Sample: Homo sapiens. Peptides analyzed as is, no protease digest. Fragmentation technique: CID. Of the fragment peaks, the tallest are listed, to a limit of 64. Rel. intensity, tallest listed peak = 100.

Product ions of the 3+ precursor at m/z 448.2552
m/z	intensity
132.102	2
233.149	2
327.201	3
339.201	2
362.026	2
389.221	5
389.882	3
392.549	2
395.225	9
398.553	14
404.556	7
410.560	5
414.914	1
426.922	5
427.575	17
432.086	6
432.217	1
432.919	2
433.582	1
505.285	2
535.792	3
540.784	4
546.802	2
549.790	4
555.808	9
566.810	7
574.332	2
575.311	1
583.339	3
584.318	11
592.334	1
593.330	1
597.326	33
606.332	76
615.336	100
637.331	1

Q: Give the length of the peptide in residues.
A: It has 11 residues.

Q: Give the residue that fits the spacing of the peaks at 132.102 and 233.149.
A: Gap of 101.047 observed, consistent with residue mass 101.048 for threonine (T).

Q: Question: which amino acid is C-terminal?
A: L/I (leucine or isoleucine).

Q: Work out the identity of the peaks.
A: 132.102 [y1]; 233.149 [y2]; 637.331 [y5]; 432.217 [y7++]; 566.810 [y9++]; 615.336 [y10++]; 410.560 [y10+++]; 505.285 [b8++]; 555.808 [b9++]; 606.332 [b10++]; 583.339 [y10-CH4SO++]; 546.802 [b9-H2O++]; 597.326 [b10-H2O++]; 426.922 [precursor-CH4SO+++]

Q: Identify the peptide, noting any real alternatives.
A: IPRLPERM[+15.9949]TTL
Reliability: 0.99